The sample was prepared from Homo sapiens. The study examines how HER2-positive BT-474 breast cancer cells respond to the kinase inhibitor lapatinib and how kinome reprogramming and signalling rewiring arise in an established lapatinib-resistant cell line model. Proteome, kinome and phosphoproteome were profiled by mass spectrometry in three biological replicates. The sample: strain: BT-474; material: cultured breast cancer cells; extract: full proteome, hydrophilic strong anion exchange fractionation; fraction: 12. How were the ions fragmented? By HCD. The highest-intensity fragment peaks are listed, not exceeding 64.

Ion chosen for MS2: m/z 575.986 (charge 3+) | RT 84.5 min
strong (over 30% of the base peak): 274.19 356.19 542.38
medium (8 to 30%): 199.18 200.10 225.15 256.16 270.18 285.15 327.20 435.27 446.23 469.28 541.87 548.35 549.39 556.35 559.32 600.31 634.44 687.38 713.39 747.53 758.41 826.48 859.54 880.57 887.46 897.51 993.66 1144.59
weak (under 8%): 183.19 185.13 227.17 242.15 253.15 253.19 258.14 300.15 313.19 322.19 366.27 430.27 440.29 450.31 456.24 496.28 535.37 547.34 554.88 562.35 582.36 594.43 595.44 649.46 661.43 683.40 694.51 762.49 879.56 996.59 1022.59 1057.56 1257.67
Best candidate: (carb)-IQALISGIEAQLGDVR
Est. probability: 99%
PTMs: carbamylation on the N-terminus; Molecular formula: C74H128N22O25; Matched intensity: 35%; Bonds covered: 11 of 15; Source protein: Keratin, type I cytoskeletal 19 (KRT19, P08727); Location: 338-353
Ions assigned: 274.19 (y2+), 356.19 (b3+), 285.15 (b2+), 446.23 (y4+), 758.41 (y7+), 887.46 (y8+), 559.32 (y5+), 687.38 (y6+), 469.28 (b4+), 1144.59 (y11+), 582.36 (b5+), 313.19 (internal-QAL), 1057.56 (y10+), 1257.67 (y12+), 258.14 (internal-ISG), 300.15 (internal-GIE)